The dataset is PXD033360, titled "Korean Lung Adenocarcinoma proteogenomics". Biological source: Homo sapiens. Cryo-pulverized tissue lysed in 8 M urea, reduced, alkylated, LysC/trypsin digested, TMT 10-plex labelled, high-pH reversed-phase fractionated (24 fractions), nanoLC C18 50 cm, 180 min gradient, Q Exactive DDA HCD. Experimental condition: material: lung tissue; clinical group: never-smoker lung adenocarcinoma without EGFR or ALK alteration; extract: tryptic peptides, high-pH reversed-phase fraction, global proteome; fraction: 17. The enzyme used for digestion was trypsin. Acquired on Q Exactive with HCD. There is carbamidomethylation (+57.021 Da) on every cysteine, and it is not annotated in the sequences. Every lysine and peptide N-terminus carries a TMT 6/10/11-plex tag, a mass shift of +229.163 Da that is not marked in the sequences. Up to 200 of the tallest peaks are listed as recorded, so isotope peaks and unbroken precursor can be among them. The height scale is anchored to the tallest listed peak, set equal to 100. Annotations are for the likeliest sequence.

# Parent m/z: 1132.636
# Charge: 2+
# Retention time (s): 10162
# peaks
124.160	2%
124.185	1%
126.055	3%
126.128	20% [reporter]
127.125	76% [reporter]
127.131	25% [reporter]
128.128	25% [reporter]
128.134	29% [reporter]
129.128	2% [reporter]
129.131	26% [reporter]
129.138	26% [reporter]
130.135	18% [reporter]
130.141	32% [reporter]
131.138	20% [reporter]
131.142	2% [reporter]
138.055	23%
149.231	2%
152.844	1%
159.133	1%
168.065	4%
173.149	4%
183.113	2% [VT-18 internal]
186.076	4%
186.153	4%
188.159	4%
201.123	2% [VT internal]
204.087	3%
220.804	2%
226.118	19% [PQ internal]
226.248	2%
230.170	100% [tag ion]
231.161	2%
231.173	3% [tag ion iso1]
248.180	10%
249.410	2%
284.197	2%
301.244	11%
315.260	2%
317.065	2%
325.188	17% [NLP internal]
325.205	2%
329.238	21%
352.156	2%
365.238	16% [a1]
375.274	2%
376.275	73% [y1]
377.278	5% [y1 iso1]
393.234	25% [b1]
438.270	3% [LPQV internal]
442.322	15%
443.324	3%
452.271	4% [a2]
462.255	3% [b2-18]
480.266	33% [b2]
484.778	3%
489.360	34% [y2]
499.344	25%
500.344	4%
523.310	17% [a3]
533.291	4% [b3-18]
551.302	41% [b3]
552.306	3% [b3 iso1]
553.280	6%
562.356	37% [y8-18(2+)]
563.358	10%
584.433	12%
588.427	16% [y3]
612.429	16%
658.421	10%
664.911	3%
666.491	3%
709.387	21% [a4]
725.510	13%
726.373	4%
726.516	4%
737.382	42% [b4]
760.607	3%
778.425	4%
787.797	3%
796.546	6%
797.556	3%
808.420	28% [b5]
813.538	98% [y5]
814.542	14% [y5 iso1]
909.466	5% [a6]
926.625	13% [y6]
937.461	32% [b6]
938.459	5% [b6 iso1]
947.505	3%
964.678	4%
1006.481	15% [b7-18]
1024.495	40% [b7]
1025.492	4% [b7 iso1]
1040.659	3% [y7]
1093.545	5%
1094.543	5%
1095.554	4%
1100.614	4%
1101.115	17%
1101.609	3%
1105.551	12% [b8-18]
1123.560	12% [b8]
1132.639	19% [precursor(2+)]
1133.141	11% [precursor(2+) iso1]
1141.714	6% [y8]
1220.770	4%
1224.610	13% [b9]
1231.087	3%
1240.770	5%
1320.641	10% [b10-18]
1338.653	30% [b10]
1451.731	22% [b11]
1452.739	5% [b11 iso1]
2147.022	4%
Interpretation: YSAWAESVTNLPQVIK (99%)
PTMs: only the fixed ones
Formula: C99[13C]8H168N22[15N]2O29
Theoretical neutral mass: 2263.2618 Da
Bond coverage: 14 of 15
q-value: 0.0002
Measured neutral mass: 2263.257 Da